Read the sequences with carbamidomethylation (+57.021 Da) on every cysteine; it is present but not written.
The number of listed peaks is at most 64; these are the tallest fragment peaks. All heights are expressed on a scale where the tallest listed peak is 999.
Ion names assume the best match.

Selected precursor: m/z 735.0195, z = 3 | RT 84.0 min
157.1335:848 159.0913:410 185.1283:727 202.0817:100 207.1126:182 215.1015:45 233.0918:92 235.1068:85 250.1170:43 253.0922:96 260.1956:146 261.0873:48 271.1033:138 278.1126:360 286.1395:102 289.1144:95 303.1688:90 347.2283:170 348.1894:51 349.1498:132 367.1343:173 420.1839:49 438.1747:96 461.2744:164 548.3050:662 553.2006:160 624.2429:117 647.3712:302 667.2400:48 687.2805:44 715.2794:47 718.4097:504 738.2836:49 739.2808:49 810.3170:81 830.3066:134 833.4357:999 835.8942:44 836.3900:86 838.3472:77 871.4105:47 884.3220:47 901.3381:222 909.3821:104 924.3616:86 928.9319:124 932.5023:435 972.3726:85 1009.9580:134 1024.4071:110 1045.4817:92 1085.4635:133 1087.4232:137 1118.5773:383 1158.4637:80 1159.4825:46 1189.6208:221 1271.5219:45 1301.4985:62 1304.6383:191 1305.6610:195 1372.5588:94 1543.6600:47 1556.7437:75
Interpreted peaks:
a2: 157.1335
W immonium: 159.0913
b2: 185.1283
int(SN): 202.0817
int(AY-CO): 207.1126
int(VD): 215.1015
int(AY): 235.1068
int(YN-CO): 250.1170
int(HD): 253.0922
y2: 260.1956
int(SNS-H2O): 271.1033
int(YN): 278.1126
int(VDA): 286.1395
int(SNS): 289.1144
y3: 347.2283
b3: 348.1894
int(AYN): 349.1498
int(DGGH): 367.1343
int(AYNA): 420.1839
y4: 461.2744
y5: 548.3050
y6: 647.3712
y7: 718.4097
y8: 833.4357
y16 2+: 835.8942
y16 2+ iso1: 836.3900
y17 2+: 871.4105
y9: 932.5023
y19 2+: 1009.9580
y20 2+: 1045.4817
b11: 1085.4635
y10: 1118.5773
y11: 1189.6208
y12: 1304.6383
Top hit: IAYNADGGHDAWVDAVSNSIK
Est. probability: 99%
PTMs: none
Elemental formula: C96H143N27O33
Monoisotopic mass: 2202.0342 Da
Matched intensity: 76%
Observed mass: 2202.037 Da

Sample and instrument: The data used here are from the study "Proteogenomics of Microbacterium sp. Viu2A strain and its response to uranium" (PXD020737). The sample was obtained from Microbacterium sp. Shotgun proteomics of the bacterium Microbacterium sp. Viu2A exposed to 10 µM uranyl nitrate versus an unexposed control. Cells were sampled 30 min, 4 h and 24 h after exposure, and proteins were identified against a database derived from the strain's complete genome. Peptides were generated by digestion with trypsin. Spectra were acquired on Q Exactive HF.